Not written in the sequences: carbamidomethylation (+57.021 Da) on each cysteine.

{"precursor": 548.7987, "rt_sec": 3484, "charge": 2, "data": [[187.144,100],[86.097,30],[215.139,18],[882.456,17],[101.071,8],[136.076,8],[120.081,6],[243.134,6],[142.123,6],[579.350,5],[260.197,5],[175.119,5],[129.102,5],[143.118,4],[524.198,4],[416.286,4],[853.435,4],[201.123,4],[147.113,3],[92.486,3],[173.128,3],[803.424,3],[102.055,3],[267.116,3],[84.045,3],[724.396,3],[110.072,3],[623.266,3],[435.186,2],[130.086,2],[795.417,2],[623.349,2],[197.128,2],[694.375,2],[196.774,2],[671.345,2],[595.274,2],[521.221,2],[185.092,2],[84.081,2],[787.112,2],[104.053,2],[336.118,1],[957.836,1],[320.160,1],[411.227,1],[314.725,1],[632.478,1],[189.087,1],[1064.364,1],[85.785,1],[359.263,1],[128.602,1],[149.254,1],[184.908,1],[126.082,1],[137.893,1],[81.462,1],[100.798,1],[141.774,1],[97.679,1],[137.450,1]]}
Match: TISTDYGVLK
How sure: 0.99
Modifications: none
Elemental formula: C49H81N11O17
Calculated mass: 1095.5812 Da
Error: +1.5 ppm
Share of listed intensity explained: 69%
Bond coverage: 8 of 9
From protein: thioredoxin-dependent peroxiredoxin (A0A8J9S2M9)
Position in protein: 111-120
Protein's organism: Dicentrarchus labrax
Neutral mass: 1095.583 Da
Order not shown by the fragments: T1-I2
Interpreted peaks: 84.081 [K-NH3 immonium] | 86.097 [L/I immonium] | 129.102 [y1-H2O] | 130.086 [y1-NH3] | 136.076 [Y immonium] | 147.113 [y1] | 173.128 [internal-IS-CO] | 187.144 [a2] | 189.087 [internal-ST] | 197.128 [b2-H2O] | 201.123 [internal-IS] | 215.139 [b2] | 260.197 [y2] | 320.160 [internal-YGV] | 336.118 [internal-DYG] | 359.263 [y3] | 416.286 [y4] | 435.186 [internal-DYGV] | 579.350 [y5] | 694.375 [y6] | 795.417 [y7] | 882.456 [y8]

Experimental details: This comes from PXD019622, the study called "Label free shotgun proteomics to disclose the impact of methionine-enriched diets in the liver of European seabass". The sample material stems from Dicentrarchus labrax. Conditions of this sample: material: liver; time: 85 days of feeding. The sample was digested using trypsin. The mass spectrometer used for acquisition was Q Exactive.